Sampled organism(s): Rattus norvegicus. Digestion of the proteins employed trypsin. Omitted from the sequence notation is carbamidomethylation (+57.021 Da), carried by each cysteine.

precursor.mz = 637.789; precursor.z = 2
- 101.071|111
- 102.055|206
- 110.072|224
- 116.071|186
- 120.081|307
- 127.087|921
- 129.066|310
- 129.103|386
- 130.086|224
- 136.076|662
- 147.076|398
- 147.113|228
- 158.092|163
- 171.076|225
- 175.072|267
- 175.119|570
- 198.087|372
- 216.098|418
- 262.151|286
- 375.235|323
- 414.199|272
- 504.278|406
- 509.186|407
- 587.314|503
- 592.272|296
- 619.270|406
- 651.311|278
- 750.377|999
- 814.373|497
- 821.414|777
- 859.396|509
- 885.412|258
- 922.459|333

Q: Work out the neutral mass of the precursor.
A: Take the m/z, subtract 1.00728, multiply what remains by 2, and you get 1273.563 Da.

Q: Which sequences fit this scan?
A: SSNTAYM(ox)ELSR
Confidence: 0.99

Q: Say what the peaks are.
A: 175.119 [y1]; 262.151 [y2]; 375.235 [y3]; 504.278 [y4]; 651.311 [y5]; 814.373 [y6]; 885.412 [y7]; 175.072 [b2]; 158.092 [y1-NH3]; 587.314 [y5-CH4SO]; 750.377 [y6-CH4SO]; 821.414 [y7-CH4SO]; 922.459 [y8-CH4SO]; 147.076 [a2]; 102.055 [immonium E]; 136.076 [immonium Y]

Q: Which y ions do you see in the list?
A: y1, y2, y3, y4, y5, y6 and y7.